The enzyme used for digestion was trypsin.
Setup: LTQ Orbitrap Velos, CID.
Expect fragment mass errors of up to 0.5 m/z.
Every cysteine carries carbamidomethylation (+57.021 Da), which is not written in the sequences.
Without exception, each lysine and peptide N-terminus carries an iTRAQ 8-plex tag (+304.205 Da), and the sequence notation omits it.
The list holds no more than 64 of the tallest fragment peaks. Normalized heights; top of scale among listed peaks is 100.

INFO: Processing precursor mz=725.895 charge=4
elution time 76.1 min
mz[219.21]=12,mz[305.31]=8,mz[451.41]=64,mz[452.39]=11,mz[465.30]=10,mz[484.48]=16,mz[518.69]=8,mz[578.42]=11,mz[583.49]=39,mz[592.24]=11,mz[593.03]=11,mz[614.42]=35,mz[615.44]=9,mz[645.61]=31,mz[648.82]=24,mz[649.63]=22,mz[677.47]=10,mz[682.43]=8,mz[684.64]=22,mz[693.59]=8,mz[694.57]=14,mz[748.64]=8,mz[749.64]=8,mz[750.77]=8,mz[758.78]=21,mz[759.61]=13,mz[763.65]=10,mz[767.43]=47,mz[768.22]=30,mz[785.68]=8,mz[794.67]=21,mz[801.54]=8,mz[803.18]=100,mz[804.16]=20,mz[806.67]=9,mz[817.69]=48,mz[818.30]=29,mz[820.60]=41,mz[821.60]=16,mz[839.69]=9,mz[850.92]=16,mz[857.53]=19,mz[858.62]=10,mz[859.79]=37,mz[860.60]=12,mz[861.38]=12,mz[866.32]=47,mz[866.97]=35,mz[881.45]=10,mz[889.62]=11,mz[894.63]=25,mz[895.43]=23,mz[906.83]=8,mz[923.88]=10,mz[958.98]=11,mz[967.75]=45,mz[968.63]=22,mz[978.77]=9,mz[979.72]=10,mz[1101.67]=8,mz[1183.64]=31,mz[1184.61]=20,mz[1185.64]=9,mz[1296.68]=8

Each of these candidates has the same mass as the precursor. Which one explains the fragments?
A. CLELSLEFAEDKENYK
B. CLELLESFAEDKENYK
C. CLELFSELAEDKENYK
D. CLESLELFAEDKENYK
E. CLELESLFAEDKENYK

Answer: C
Matches (b and y ions) = 11 for A, 11 for B, 15 for C, 10 for D and 11 for E.

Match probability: 0.99
Peak identities: y1 = 451.41; y2 = 614.42; y4 = 857.53; y7^2+ = 767.43; y8^2+ = 803.18; y9^2+ = 859.79; y11^2+ = 967.75; b1 = 465.30; b2 = 578.42; b4 = 820.60; b7 = 1183.64; b8 = 1296.68; b8^2+ = 648.82; b9^2+ = 684.64; b11^2+ = 806.67; y11^3+ or y5^2+ = 645.61; y1 M+1 = 452.39; y2 M+1 = 615.44; b4 M+1 = 821.60; y4 M+1 = 858.62; b7 M+1 = 1184.61